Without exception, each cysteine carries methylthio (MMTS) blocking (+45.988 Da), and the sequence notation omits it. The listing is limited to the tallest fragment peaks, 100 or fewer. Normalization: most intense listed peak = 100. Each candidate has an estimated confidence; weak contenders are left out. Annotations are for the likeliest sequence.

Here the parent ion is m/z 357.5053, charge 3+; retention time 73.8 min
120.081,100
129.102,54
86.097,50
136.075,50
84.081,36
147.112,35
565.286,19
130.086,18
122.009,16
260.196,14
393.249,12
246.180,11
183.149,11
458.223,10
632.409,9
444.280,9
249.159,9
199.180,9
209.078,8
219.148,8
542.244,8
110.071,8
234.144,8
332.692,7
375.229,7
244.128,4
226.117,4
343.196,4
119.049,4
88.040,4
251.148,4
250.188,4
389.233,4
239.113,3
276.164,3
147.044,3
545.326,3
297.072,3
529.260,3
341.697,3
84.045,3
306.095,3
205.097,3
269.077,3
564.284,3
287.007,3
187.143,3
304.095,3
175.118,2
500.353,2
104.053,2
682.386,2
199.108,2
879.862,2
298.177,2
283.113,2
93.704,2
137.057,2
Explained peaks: 120.08 = immonium F, 129.10 = y1-18, 84.08 = immonium K-17, 147.11 = y1, 130.09 = y1-17, 393.25 = y3, 246.18 = y2, 458.22 = b4, 542.24 = y4, 244.13 = b2, 226.12 = b2-18, 343.20 = b3, 88.04 = immonium D, 529.26 = b5
Best hit: KDVDACFVK [99%]
Mods: only the fixed ones
Elemental formula: C46H75N11O14S2
Monoisotopic mass: 1069.4936 Da
Precursor error: +0.4 ppm
Explained intensity: 49%
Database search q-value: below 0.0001
Precursor neutral mass: 1069.494 Da

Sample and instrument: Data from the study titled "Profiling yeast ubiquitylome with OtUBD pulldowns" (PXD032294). organism=Saccharomyces cerevisiae. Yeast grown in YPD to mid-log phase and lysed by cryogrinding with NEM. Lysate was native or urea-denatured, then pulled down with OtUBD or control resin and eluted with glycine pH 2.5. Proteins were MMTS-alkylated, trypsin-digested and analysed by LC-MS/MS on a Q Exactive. Recorded for this sample: material: whole cell lysate, affinity pulldown eluate; medium: YPD; time: mid-exponential phase. The digesting enzyme was trypsin. The instrument was Q Exactive.